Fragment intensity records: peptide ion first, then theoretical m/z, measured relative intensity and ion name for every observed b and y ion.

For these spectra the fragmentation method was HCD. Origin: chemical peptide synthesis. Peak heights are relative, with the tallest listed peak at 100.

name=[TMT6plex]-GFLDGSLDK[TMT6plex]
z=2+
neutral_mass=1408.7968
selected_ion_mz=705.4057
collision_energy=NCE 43
(287.19,66) = b1
(376.28,100) = y1
(434.26,53) = b2
(491.30,14) = y2
(547.34,15) = b3
(604.39,7) = y3
(662.37,53) = b4
(719.39,9) = b5
(748.44,27) = y5
(806.42,14) = b6
(863.47,8) = y6
(919.51,3) = b7
(976.55,3) = y7
(1034.54,12) = b8

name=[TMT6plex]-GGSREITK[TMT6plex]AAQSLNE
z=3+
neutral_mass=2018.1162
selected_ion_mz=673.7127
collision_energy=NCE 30
(262.10,100) = y2

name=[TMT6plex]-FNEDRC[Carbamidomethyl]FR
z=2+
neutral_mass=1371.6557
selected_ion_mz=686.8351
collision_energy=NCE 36
(175.12,49) = y1
(319.66,5) = y4(2+)
(322.19,8) = y2
(377.18,4) = y5(2+)
(377.24,14) = b1
(446.23,8) = b5(2+)
(482.22,28) = y3
(491.28,13) = b2
(526.25,5) = b6(2+)
(599.78,23) = b7(2+)
(620.32,32) = b3
(735.35,100) = b4
(753.35,8) = y5
(891.45,6) = b5
(996.43,3) = y7

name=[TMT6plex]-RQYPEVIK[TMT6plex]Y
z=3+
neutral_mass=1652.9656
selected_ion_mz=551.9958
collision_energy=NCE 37
(182.08,6) = y1
(193.64,7) = b1(2+)
(257.67,16) = b2(2+)
(339.20,11) = b3(2+)
(386.27,29) = b1
(387.73,15) = b4(2+)
(452.25,99) = b5(2+)
(489.30,2) = y6(2+)
(501.78,36) = b6(2+)
(514.33,6) = b2
(539.34,100) = y2
(558.32,20) = b7(2+)
(652.42,79) = y3
(677.39,10) = b3
(751.49,40) = y4
(774.45,2) = b4
(880.53,16) = y5
(903.49,59) = b5
(977.59,25) = y6
(1002.56,27) = b6
(1115.64,14) = b7
(1140.65,4) = y7
(1268.71,3) = y8

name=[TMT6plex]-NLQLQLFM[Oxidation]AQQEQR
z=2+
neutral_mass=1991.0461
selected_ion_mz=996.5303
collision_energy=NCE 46
(175.12,29) = y1
(303.18,27) = y2
(344.21,100) = b1
(432.22,3) = y3
(457.30,47) = b2
(560.28,4) = y4
(585.36,71) = b3
(688.34,3) = y5
(698.44,24) = b4
(759.37,9) = y6
(826.50,25) = b5
(939.58,6) = b6

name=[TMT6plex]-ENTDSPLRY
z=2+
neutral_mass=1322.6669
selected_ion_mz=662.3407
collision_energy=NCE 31
(182.08,2) = y1
(338.18,2) = y2
(359.21,12) = b1
(473.26,5) = b2
(548.32,7) = y4
(571.80,32) = b8(2+)
(574.30,4) = b3
(635.35,100) = y5
(689.33,94) = b4
(750.38,2) = y6
(776.36,25) = b5
(851.43,2) = y7
(873.42,1) = b6
(965.47,8) = y8
(986.50,7) = b7